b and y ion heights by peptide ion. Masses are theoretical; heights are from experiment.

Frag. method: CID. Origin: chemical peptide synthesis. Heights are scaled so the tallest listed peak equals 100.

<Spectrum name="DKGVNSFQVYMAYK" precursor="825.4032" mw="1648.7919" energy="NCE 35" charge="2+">
<mz_values>1250.587 767.890 1406.677 1136.544 675.317 675.332 1049.512 902.444 774.385 1340.630 512.254 975.489 1138.553 381.213 1269.593 1503.694 310.176 1349.656 400.219 748.362 514.262 876.421 752.350 601.294 301.151 244.129 670.819 703.842 635.300 569.780 488.248 525.260 568.776</mz_values>
<intensity_values>100.00 80.18 64.31 48.83 46.39 46.39 39.58 30.37 28.37 27.61 23.23 19.85 18.21 17.07 15.89 14.98 14.71 14.04 11.29 8.64 7.21 7.05 4.95 4.53 3.52 3.21 2.74 2.51 2.32 2.16 0.75 0.72 0.66</intensity_values>
<assignment>"y10" "y13^2" "y12" "y9" "y5" "y11^2" "y8" "y7" "y6" "b12" "y4" "b9" "b10" "y3" "b11" "b13" "y2" "y11" "b4" "b7" "b5" "b8" "b13^2" "b6" "b3" "b2" "b12^2" "y12^2" "b11^2" "b10^2" "b9^2" "y8^2" "y9^2"</assignment>
</Spectrum>

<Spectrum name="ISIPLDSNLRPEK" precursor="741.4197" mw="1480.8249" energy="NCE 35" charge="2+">
<mz_values>584.820 1168.632 641.362 843.468 958.495 1109.631 684.878 373.208 529.309 1071.579 639.371 642.393 756.436 479.751 1335.727 536.293 726.403 953.530 411.260 1281.716 422.238 524.344 555.319 314.207 1368.748 276.155 840.446 1206.684</mz_values>
<intensity_values>100.00 28.00 17.22 12.94 7.22 6.35 5.23 4.84 3.84 2.56 2.16 1.79 1.62 1.44 1.12 0.92 0.81 0.67 0.48 0.41 0.38 0.31 0.30 0.19 0.19 0.18 0.16 0.09</intensity_values>
<assignment>"y10^2" "y10" "y11^2" "y7" "y8" "b10" "y12^2" "y3" "y4" "y9" "b6" "y5" "y6" "y8^2" "b12" "y9^2" "b7" "b9" "b4" "y11" "y7^2" "b5" "b10^2" "b3" "y12" "y2" "b8" "b11"</assignment>
</Spectrum>

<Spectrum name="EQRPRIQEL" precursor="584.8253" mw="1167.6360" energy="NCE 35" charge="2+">
<mz_values>520.304 755.441 519.278 511.262 454.757 414.210 456.275 502.287 334.185 390.727 667.363 258.108 389.203 658.388 780.448 261.145 378.224 911.542 329.698 1039.601 1037.549 256.135</mz_values>
<intensity_values>100.00 14.90 14.82 7.63 5.44 3.89 2.11 2.08 1.34 1.07 1.01 0.83 0.48 0.37 0.34 0.33 0.16 0.07 0.06 0.02 0.01 0.01</intensity_values>
<assignment>"y8^2" "y6" "b8^2" "b4" "b7^2" "b3" "y7^2" "y4" "b5^2" "b6^2" "b5" "b2" "y3" "y5" "b6" "y2" "y6^2" "y7" "y5^2" "y8" "b8" "b4^2"</assignment>
</Spectrum>

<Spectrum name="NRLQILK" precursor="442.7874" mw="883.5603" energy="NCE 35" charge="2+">
<mz_values>738.462 625.378 260.197 512.294 147.113 614.424 373.281 313.193 256.651 271.151 384.235 369.735 501.340 251.173</mz_values>
<intensity_values>100.00 90.04 38.89 26.34 18.47 7.59 6.90 6.87 3.63 3.41 3.17 3.14 1.03 0.11</intensity_values>
<assignment>"b6" "b5" "y2" "b4" "y1" "y5" "y3" "b5^2" "b4^2" "b2" "b3" "b6^2" "y4" "y4^2"</assignment>
</Spectrum>

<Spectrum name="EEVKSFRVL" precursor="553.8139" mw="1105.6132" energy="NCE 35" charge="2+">
<mz_values>621.372 424.771 749.467 534.340 488.267 375.237 848.535 259.092 489.293 438.732 387.271 358.161 231.170 486.256 573.288 876.457 720.356 975.526 287.148 311.190</mz_values>
<intensity_values>100.00 77.39 38.62 22.17 21.09 16.92 16.52 14.67 10.50 8.93 7.03 6.48 5.44 3.03 2.68 1.15 0.98 0.65 0.44 0.26</intensity_values>
<assignment>"y5" "y7^2" "y6" "y4" "b8^2" "y6^2" "y7" "b2" "y8^2" "b7^2" "y3" "b3" "y2" "b4" "b5" "b7" "b6" "b8" "b5^2" "y5^2"</assignment>
</Spectrum>

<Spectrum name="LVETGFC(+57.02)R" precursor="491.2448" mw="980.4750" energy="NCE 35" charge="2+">
<mz_values>769.330 482.218 213.160 640.287 539.240 342.202 443.250 335.150 385.169 500.271 868.398 434.703 175.119 807.371 647.340 270.123 320.647</mz_values>
<intensity_values>100.00 68.51 31.69 30.27 19.26 11.00 9.74 6.29 5.59 2.60 2.56 2.50 1.63 1.51 1.44 0.97 0.03</intensity_values>
<assignment>"y6" "y3" "b2" "y5" "y4" "b3" "b4" "y2" "y6^2" "b5" "y7" "y7^2" "y1" "b7" "b6" "y4^2" "y5^2"</assignment>
</Spectrum>

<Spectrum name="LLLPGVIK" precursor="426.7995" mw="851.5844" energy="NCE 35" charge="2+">
<mz_values>626.424 513.340 227.175 340.259 313.715 739.508 706.486 593.402 260.197 416.287 257.173 147.113 370.257 437.312 359.265 494.334</mz_values>
<intensity_values>100.00 65.14 57.28 27.91 7.71 3.60 1.46 1.43 1.28 1.13 0.52 0.52 0.46 0.31 0.25 0.07</intensity_values>
<assignment>"y6" "y5" "b2" "b3" "y6^2" "y7" "b7" "b6" "y2" "y4" "y5^2" "y1" "y7^2" "b4" "y3" "b5"</assignment>
</Spectrum>

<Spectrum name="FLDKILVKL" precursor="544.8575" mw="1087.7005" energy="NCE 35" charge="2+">
<mz_values>829.518 828.555 730.450 260.197 479.310 261.160 471.323 414.781 617.366 585.433 713.528 472.349 376.187 359.265 504.282 957.613 941.639 357.268 252.644 365.729 309.186</mz_values>
<intensity_values>100.00 36.87 24.62 20.78 17.80 14.55 12.60 12.43 10.30 10.23 9.64 8.44 7.59 6.37 5.16 3.68 2.18 2.06 0.14 0.13 0.06</intensity_values>
<assignment>"b7" "y7" "b6" "y2" "b8^2" "b2" "y8^2" "y7^2" "b5" "y5" "y6" "y4" "b3" "y3" "b4" "b8" "y8" "y6^2" "b4^2" "b6^2" "b5^2"</assignment>
</Spectrum>

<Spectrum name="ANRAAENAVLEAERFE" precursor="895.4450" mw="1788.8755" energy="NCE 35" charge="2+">
<mz_values>748.384 1139.580 651.310 1177.585 1339.660 613.305 451.230 821.918 1448.702 1010.538 992.505 1063.542 798.385 780.352 1377.664 1210.617 727.348 1306.627 802.905 342.188 484.263 897.454 580.273 413.226 295.129 605.812 570.294 449.230 399.696 670.334 589.296 689.336 496.756 532.275 1642.830</mz_values>
<intensity_values>100.00 72.61 70.17 58.74 39.75 34.96 30.66 29.57 27.20 26.15 22.08 21.79 21.50 18.23 16.83 14.64 14.56 13.67 10.86 8.11 7.53 6.28 5.58 4.39 3.07 2.17 1.72 1.70 1.65 1.64 1.39 1.11 0.59 0.55 0.12</intensity_values>
<assignment>"b14^2" "b11" "y5" "y10" "b13" "b6" "y3" "b15^2" "y13" "b10" "y8" "y9" "b8" "y6" "y12" "b12" "b7" "y11" "y14^2" "b3" "b5" "b9" "y4" "b4" "y2" "b12^2" "b11^2" "b9^2" "b8^2" "b13^2" "y10^2" "y12^2" "y8^2" "y9^2" "b15"</assignment>
</Spectrum>

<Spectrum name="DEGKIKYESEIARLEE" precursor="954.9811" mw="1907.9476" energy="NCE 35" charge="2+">
<mz_values>1238.590 1366.685 897.468 881.455 832.946 946.484 1075.527 1479.769 543.277 816.933 730.409 760.391 617.325 546.288 430.193 834.436 1179.553 859.452 1292.637 671.372 804.436 1363.674 683.846 740.388 963.478 1050.510 590.280 1519.775 682.341 538.267 302.098 1664.885 482.243 1632.859 619.799 390.187 646.822 1607.864 1761.902 277.103 473.746</mz_values>
<intensity_values>100.00 81.54 76.07 75.44 68.51 47.14 44.53 32.71 29.08 26.56 21.30 21.20 15.14 10.98 10.43 9.99 9.86 9.34 7.24 7.13 6.53 5.66 5.18 4.51 3.89 2.54 1.61 1.20 0.95 0.76 0.59 0.55 0.51 0.48 0.46 0.40 0.27 0.16 0.11 0.05 0.04</intensity_values>
<assignment>"y10" "y11" "y15^2" "b15^2" "y14^2" "y8" "y9" "y12" "b5" "b14^2" "y6" "b13^2" "y5" "y4" "b4" "b7" "b10" "y7" "b11" "b6" "y13^2" "b12" "y11^2" "y12^2" "b8" "b9" "b10^2" "b13" "b12^2" "y9^2" "b3" "y14" "b8^2" "b14" "y10^2" "y3" "b11^2" "y13" "b15" "y2" "y8^2"</assignment>
</Spectrum>

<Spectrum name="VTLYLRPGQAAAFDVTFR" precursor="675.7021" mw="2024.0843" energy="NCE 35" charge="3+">
<mz_values>621.354 774.918 585.835 718.376 784.399 640.325 855.436 637.330 746.456 694.888 550.317 522.303 926.473 752.401 423.235 514.798 477.271 590.355 450.769 322.187 997.510 201.123 843.509 463.740 392.703 1028.589 314.207 1241.700 900.530 428.222 563.288 1279.643 1125.569 1170.663 1099.626 499.259 925.994 261.655 319.169 422.258 373.732 1711.891</mz_values>
<intensity_values>100.00 93.99 68.26 61.91 61.87 58.54 37.23 35.77 32.13 29.98 23.95 21.07 15.41 14.81 13.39 9.93 9.61 9.06 8.00 6.94 6.08 4.64 4.21 3.81 3.29 3.07 3.02 3.01 2.98 2.78 2.70 2.56 2.50 2.42 1.94 1.91 1.73 1.03 0.76 0.56 0.17 0.13</intensity_values>
<assignment>"b12^2" "y14^2" "b11^2" "y13^2" "y6" "y12^2" "y7" "y5" "b6" "b13^2" "b10^2" "y4" "y8" "b14^2" "y3" "b9^2" "b4" "b5" "b8^2" "y2" "y9" "b2" "b7" "y8^2" "y6^2" "b9" "b3" "b12" "b8" "y7^2" "y10^2" "y12" "y10" "b11" "b10" "y9^2" "b17^2" "y4^2" "y5^2" "b7^2" "b6^2" "y15"</assignment>
</Spectrum>

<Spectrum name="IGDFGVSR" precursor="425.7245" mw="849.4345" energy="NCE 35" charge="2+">
<mz_values>737.358 418.241 680.336 565.309 286.140 262.151 171.113 361.219 589.298 433.208 490.230 175.119 340.672 676.330 283.158 369.182 209.624</mz_values>
<intensity_values>100.00 91.02 89.60 63.67 44.24 30.20 24.80 17.16 15.47 15.22 8.14 3.70 3.20 2.20 0.99 0.71 0.03</intensity_values>
<assignment>"y7" "y4" "y6" "y5" "b3" "y2" "b2" "y3" "b6" "b4" "b5" "y1" "y6^2" "b7" "y5^2" "y7^2" "y4^2"</assignment>
</Spectrum>